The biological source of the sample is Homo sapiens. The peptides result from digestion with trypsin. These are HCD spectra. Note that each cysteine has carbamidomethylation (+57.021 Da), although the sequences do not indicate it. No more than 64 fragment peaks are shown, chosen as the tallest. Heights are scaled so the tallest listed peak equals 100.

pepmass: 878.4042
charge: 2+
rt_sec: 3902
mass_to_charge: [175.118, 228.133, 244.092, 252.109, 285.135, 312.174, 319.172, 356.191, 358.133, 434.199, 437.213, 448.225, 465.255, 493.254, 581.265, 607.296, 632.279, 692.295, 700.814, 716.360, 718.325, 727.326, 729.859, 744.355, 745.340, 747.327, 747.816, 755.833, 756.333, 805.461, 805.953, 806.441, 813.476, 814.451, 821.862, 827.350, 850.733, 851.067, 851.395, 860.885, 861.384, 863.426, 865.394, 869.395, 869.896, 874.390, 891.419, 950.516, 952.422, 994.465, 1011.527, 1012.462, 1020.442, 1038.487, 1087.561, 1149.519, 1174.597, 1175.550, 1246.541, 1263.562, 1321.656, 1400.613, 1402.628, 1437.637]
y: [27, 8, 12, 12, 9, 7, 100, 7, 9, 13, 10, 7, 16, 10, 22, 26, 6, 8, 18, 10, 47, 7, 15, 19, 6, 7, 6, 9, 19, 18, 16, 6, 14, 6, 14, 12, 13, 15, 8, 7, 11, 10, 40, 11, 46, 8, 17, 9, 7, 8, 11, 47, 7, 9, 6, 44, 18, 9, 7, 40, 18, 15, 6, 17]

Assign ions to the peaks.
175.118	y1
319.172	y3
434.199	y4
581.265	y5
718.325	y6
865.394	y7
1012.462	y8
1149.519	y9
1263.562	y10
632.279	y10++
1400.613	y11
700.814	y11++
821.862	y13++
228.133	b2
356.191	b3
493.254	b4
607.296	b5
744.355	b6
891.419	b7
1038.487	b8
1175.550	b9
1437.637	b11
1246.541	y10-NH3
692.295	y11-NH3++
755.833	y12-H2O++
756.333	y12-NH3++
727.326	b6-NH3
874.390	b7-NH3
437.213	b7-H2O++
465.255	a4
716.360	a6
863.426	a7
869.395	p-H2O++
869.896	p-NH3++
252.109	internal-HN
285.135	internal-HF

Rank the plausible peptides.
LNQHNHFFHFDGSR [99%]

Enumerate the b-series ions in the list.
b2, b3, b4, b5, b6, b7, b8, b9 and b11.

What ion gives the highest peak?
m/z 319.172 is assigned as y3, that is, the last 3 residues (GSR), charge 1+.

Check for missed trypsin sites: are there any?
There are none.

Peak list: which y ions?
y1, y3, y4, y5, y6, y7, y8, y9, y10, y11 and y13.